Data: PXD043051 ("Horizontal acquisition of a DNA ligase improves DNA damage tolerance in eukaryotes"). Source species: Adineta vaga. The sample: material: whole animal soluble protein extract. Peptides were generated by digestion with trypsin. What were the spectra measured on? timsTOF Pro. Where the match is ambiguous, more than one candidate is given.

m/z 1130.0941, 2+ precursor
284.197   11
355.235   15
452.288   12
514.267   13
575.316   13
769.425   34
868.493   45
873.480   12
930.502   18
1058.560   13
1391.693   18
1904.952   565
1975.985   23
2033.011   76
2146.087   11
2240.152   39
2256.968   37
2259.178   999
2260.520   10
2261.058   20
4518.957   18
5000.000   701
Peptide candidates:
- LIGAPPGYVGFEQGGQLTEAVR - 0.99
Modified residues: none
Formula: C102H159N27O31
Precursor mass error: +1.8 ppm
Bond coverage: 11 of 21
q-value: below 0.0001
Observed mass: 2258.174 Da
Matched peaks:
284.197   11 <b3>
355.235   15 <b4>
452.288   12 <b5>
514.267   13 <int(PPGYV)>
575.316   13 <y5>
769.425   34 <b8>
868.493   45 <b9>
873.480   12 <y8>
930.502   18 <y9>
1058.560   13 <y10>
1391.693   18 <y13>
1904.952   565 <y18>
1975.985   23 <y19>
2033.011   76 <y20>
2146.087   11 <y21>
2240.152   39 <?>
2256.968   37 <?>
2259.178   999 <precursor>
2260.520   10 <?>
2261.058   20 <?>
4518.957   18 <?>
5000.000   701 <?>